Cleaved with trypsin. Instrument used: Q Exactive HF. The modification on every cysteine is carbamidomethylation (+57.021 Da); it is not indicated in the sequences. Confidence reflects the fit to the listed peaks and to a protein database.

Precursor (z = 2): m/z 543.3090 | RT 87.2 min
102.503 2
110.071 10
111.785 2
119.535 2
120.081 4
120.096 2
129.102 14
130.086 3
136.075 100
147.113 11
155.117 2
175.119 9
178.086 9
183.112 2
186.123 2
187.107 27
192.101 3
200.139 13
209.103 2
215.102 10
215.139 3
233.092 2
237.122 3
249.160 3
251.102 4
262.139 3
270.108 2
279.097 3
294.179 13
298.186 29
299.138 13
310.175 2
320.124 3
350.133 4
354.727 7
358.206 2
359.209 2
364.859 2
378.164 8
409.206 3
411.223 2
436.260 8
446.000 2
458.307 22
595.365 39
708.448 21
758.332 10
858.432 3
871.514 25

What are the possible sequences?
DVYLHALVR, 99%

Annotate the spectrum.
175.119 -> y1, 458.307 -> y4, 595.365 -> y5, 298.186 -> y5++, 708.448 -> y6, 354.727 -> y6++, 871.514 -> y7, 436.260 -> y7++, 215.102 -> b2, 378.164 -> b3, 187.107 -> a2, 209.103 -> int(HA), 110.071 -> imm H, 136.075 -> imm Y